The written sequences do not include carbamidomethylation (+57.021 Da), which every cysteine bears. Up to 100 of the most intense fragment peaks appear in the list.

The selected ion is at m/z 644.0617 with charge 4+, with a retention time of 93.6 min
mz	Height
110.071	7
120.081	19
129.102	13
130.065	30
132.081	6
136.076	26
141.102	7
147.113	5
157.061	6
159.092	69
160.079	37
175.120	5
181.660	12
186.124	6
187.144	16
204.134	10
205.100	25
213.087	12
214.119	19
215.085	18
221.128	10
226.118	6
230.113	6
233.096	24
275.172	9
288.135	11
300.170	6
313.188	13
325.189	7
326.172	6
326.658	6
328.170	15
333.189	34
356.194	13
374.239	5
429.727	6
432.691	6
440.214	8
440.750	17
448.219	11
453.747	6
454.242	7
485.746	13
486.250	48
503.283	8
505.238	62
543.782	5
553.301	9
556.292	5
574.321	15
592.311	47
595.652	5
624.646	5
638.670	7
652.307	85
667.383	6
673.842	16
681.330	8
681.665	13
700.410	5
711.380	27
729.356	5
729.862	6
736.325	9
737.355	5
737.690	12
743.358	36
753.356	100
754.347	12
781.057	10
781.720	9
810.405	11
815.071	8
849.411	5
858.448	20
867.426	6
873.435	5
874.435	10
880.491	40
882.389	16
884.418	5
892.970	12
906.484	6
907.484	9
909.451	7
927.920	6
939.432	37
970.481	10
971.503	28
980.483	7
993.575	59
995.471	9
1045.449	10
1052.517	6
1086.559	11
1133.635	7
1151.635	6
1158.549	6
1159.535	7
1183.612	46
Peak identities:
- y(1), 147.11
- y(2), 204.13
- y(3), 275.17
- y(4), 374.24
- y(5), 503.28
- y(6), 574.32
- y(7), 711.38
- y(7)++, 356.19
- y(8), 858.45
- y(8)++, 429.73
- y(10), 1086.56
- y(10)++, 543.78
- y(11), 1183.61
- y(11)++, 592.31
- y(12)++, 673.84
- y(16)++, 867.43
- y(19)+++, 681.33
- y(20)+++, 743.36
- y(21)+++, 781.06
- b(2), 233.10
- y(1)-H2O, 129.10
- y(2)-H2O, 186.12
- y(13)-NH3++, 729.36
- b(2)-H2O, 215.09
- b(3)-H2O, 328.17
- a(2), 205.10
- int(PDL), 326.17
- imm H, 110.07
- imm F, 120.08
- imm Y, 136.08
- imm W, 159.09
- y(19)+++ isotope, 681.67
- y(13)-NH3++ isotope, 729.86
Best hit: MTIWGNHSATQYPDLFHAEVAGK
Certainty: 0.99
Modified residues: none
Chemical formula: C116H169N31O34S
Monoisotopic mass: 2572.2169 Da
Error: +0.3 ppm
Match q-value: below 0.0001
Source protein: Malate dehydrogenase (mdh, P9WK13)
Protein positions: 182-204
Taxon: Mycobacterium tuberculosis
Precursor neutral mass: 2572.218 Da
Order not shown by the fragments: M1-T2, G5-H7, S8-Q11, D14-L15
Apparently also in the isolation window: VNVKPQVDLWTFGDTGR (3+), giving y(1) 175.12, b(2) 214.12, b(3) 313.19, y(3) 333.19, y(4) 448.22, y(5) 505.24, y(6) 652.31, y(7) 753.36, b(8) 880.49, y(8) 939.43, b(9) 993.58, y(9) 1052.52

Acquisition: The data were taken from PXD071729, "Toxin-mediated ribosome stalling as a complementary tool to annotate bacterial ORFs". organism=Mycobacterium tuberculosis H37Rv. Enzyme: trypsin. Tandem mass spectra were obtained on Orbitrap Eclipse.